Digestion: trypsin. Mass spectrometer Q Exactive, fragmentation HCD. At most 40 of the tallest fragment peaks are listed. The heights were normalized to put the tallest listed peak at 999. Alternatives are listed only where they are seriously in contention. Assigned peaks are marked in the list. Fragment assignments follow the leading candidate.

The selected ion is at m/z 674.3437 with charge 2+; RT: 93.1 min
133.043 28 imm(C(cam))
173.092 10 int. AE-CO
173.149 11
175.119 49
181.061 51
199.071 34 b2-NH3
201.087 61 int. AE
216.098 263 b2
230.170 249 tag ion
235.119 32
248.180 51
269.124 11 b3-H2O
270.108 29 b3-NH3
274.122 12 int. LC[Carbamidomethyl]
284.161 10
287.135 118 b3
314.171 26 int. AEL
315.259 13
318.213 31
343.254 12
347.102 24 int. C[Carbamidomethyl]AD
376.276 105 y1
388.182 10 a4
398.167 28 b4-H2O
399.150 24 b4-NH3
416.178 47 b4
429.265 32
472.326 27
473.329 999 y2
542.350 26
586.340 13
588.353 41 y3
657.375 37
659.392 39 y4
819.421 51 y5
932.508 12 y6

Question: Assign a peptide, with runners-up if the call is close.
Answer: SQAELC[Carbamidomethyl]ADPK[TMT6plex] [0.99]